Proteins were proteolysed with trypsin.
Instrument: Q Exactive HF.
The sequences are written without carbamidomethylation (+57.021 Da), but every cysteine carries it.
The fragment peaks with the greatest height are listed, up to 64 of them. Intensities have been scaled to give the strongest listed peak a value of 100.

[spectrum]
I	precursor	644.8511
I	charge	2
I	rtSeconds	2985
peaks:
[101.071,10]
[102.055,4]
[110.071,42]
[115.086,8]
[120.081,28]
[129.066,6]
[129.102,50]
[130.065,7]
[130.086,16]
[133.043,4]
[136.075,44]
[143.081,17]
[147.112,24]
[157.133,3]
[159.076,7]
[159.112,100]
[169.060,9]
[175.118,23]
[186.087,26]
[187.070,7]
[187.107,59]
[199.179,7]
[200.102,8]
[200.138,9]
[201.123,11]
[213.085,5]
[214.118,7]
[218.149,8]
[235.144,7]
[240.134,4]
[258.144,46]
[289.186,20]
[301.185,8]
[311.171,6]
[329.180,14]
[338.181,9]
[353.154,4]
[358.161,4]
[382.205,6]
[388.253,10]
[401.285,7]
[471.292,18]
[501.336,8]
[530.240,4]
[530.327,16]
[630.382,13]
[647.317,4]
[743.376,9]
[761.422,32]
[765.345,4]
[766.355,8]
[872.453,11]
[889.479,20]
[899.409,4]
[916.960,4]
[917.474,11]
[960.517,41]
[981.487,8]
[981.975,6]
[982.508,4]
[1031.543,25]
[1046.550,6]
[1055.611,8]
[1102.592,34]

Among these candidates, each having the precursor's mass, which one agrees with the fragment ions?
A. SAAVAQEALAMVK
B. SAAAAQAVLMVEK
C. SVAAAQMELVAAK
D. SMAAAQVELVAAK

Candidate C, SVAAAQMELVAAK. Ion types: b and y; matched: 6 for A, 2 for B, 14 for C and 6 for D.

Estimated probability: 99%
Ion assignments:
  147.11 y_1
  218.15 y_2
  289.19 y_3
  388.25 y_4
  501.34 y_5
  630.38 y_6
  761.42 y_7
  889.48 y_8
  960.52 y_9
  1031.54 y_10
  1102.59 y_11
  187.11 b_2
  258.14 b_3
  329.18 b_4
  129.10 y_1-H2O
  130.09 y_1-NH3
  200.14 y_2-H2O
  201.12 y_2-NH3
  872.45 y_8-NH3
  240.13 b_3-H2O
  311.17 b_4-H2O
  382.21 b_5-H2O
  982.51 b_10-H2O
  159.11 a_2
  301.19 a_4
  115.09 internal AA-CO
  143.08 internal AA
  200.10 internal AQ
  214.12 internal AAA
  101.07 Imm-Q
  102.06 Imm-E